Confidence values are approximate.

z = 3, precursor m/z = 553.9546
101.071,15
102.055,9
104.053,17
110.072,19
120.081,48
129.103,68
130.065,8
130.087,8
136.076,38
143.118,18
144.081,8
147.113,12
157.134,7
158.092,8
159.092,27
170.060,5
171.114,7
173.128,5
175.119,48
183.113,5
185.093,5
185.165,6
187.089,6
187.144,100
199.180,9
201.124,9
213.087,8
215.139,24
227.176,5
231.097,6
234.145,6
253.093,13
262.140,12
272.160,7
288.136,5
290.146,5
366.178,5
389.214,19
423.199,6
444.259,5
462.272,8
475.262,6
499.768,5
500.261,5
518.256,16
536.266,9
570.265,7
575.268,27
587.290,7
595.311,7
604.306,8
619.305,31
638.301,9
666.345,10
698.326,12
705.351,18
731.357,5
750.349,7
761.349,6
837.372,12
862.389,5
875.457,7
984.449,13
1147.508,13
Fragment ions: {"immonium E": 102.055, "immonium M": 104.053, "immonium F": 120.081, "immonium Y": 136.076, "int. LG-CO": 143.118, "y1-NH3": 158.092, "int. LG": 171.114, "y1": 175.119, "a2": 187.144, "int. TE-H2O": 213.087, "b2": 215.139, "int. TE": 231.097, "b3": 272.160, "y2": 290.146, "y3": 389.214, "int. GIKY": 462.272, "y4": 518.256, "y5": 619.305, "y10 2+": 638.301, "y6": 750.349, "y7": 837.372, "y8": 984.449, "y9": 1147.508}
Ranked matches:
* TLGIKYFSMTEVDR, very strong
Chemical formula: C74H118N18O23S; Calculated mass: 1658.8338 Da; Error: +4.9 ppm; Taxon: Homo sapiens; Observed mass: 1658.842 Da; Order not shown by the fragments: T1-L2

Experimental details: The sample is from Homo sapiens. Experimental condition: method: Q Exactive, LC-MS/MS. Protease for the digest: trypsin. Precursor fragmentation: HCD.